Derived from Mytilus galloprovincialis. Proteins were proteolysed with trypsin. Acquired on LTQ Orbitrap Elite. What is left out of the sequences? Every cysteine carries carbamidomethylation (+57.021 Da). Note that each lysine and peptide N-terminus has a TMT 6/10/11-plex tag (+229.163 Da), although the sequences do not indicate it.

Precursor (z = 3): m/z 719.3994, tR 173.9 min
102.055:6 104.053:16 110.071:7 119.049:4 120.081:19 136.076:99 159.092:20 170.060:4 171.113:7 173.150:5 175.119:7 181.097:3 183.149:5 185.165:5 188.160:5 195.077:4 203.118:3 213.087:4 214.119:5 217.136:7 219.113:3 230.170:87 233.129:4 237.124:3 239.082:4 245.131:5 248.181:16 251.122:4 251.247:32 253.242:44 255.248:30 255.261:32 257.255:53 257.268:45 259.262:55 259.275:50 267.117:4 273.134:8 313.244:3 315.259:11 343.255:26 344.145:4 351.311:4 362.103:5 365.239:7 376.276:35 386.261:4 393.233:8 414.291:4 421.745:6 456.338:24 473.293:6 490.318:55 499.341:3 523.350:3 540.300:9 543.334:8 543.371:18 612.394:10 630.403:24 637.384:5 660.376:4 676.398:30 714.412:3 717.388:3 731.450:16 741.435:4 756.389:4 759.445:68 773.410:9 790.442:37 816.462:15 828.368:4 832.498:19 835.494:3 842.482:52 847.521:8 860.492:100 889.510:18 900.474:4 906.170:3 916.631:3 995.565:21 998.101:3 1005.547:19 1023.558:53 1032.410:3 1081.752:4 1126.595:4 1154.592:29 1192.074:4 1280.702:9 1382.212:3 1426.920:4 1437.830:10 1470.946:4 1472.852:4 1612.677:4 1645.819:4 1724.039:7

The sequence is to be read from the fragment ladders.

A neutral mass of 2155.176 Da follows from the precursor at m/z 719.3994 with charge 3+.

In the y series, reading runs from the C-terminus and begins at water plus a proton (19.018):
y1 376.276: +357.258 = K(+229.16)
y2 490.318: +114.042 = N
y3 676.398: +186.080 = W
y4 790.442: +114.044 = N
y5 889.510: +99.068 = V
From the last y ion to the intact peptide (MH+): 1266.67 = a stretch of undetermined residues

From a start of one proton (1.007), the b ions read from the N-terminal end:
b1 343.255: +342.248 = L/I with the terminal +229.16
b2 456.338: +113.083 = L/I
b3 543.371: +87.033 = S
b4 630.403: +87.032 = S
b5 759.445: +129.042 = E
b6 860.492: +101.047 = T
b7 1023.558: +163.066 = Y
b8 1154.592: +131.034 = M

Across the two ladders, b 1154.592 to the complement of y 889.510: 113.09 = L/I

LLSSETYMLVNWNK is the matched peptide, and its calculated mass is 2155.175 Da. The ladders do not distinguish L from I.

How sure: 0.99
Identified fragments:
* 102.055 = immonium E
* 104.053 = immonium M
* 136.076 = immonium Y
* 159.092 = immonium W
* 214.119 = VN internal
* 217.136 = ML-CO internal
* 230.170 = intact tag
* 245.131 = ML internal
* 315.259 = a(1)
* 343.255 = b(1)
* 376.276 = y(1)
* 456.338 = b(2)
* 473.293 = y(2)-NH3
* 490.318 = y(2)
* 543.371 = b(3)
* 612.394 = b(4)-H2O
* 630.403 = b(4)
* 676.398 = y(3)
* 731.450 = a(5)
* 741.435 = b(5)-H2O
* 759.445 = b(5)
* 773.410 = y(4)-NH3
* 790.442 = y(4)
* 832.498 = a(6)
* 842.482 = b(6)-H2O
* 860.492 = b(6)
* 889.510 = y(5)
* 995.565 = a(7)
* 1005.547 = b(7)-H2O
* 1023.558 = b(7)
* 1126.595 = a(8)
* 1154.592 = b(8)